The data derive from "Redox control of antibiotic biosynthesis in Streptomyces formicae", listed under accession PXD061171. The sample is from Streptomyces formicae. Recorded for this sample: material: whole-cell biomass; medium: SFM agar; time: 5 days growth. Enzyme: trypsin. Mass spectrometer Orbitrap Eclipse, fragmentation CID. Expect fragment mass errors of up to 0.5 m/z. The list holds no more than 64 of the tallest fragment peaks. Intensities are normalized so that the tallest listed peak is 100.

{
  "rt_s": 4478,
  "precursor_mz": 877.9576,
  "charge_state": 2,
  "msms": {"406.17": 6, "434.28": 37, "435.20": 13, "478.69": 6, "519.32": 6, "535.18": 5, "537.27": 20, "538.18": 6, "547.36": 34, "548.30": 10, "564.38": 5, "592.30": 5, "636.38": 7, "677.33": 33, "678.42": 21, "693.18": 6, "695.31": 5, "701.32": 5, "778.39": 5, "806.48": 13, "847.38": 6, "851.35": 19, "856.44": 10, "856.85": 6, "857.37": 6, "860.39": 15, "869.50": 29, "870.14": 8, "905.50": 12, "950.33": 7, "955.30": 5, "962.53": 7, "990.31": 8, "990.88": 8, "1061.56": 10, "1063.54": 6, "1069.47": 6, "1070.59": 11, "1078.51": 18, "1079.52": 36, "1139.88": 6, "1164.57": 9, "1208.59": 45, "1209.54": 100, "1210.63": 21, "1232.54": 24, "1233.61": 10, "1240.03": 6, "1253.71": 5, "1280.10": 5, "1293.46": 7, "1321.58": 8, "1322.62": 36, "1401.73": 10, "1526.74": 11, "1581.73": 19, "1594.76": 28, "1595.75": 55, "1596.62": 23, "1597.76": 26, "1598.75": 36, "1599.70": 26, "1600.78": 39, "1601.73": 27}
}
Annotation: 677.33 [y7+]; 955.30 [y9+ +YD]; 1208.59 [y12+ +PGV]; 1321.58 [y13+ +I]; 434.28 [b1+ +[TMTpro]-E]; 547.36 [b2+ +I]; 701.32 [b4+ +PG]; 1078.51 [b7+ +VYD]; 1209.54 [b8+ +M]; 406.17 [a1+]; 519.32 [a2+]; 435.20 [b1+ iso1]; 548.30 [b2+ iso1]; 1210.63 [b8+ iso1]
Putative peptide: [TMTpro]-EIPGVYDMGGGLSR (confidence 0.90)
Modified residues: a TMTpro tag on the N-terminus | Molecular formula: C70[13C]7H124N18[15N]2O24S | Monoisotopic mass: 1753.8994 Da | Matched intensity: 32% | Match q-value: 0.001 | Organism: Streptomyces formicae | Observed mass: 1753.901 Da